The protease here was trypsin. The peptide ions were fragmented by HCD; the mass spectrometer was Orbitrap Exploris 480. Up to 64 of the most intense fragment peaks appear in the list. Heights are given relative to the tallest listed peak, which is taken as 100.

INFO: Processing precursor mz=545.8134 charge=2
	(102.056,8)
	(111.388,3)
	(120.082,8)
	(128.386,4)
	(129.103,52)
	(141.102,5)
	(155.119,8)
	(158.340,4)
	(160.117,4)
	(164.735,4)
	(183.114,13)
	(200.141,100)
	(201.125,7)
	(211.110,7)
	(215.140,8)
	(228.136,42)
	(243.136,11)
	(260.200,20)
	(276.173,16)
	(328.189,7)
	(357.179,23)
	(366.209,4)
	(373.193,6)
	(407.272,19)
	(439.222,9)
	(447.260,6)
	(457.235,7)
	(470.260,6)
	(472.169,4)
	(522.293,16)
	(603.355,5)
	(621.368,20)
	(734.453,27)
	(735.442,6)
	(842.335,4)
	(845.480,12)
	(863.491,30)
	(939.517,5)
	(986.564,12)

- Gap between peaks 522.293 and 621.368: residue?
  The gap equals 99.075 and corresponds to valine (V), which has a residue mass of 99.068.

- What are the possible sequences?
  NLELVDFKL (near certain, 99%)

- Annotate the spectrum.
  260.200 → y2 +KL
407.272 → y3 +F
522.293 → y4 +D
621.368 → y5 +V
734.453 → y6 +L
863.491 → y7 +E
228.136 → b2 +NL
357.179 → b3 +E
470.260 → b4 +L
603.355 → y5-H2O
845.480 → y7-H2O
211.110 → b2-NH3
200.141 → a2
215.140 → int. LE-CO
243.136 → int. LE
276.173 → int. FK
328.189 → int. LVD
457.235 → int. ELVD
102.056 → immonium E
120.082 → immonium F

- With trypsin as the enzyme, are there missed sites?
  1, namely after K8.

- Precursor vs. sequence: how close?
  m/z calculated: 545.8108. Resulting error: +4.8 ppm.

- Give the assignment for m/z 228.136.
  Ion: b2. m/z: 228.136. Corresponds to the first 2 residues (NL), charge 1+.

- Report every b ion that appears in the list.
  b2, b3 and b4.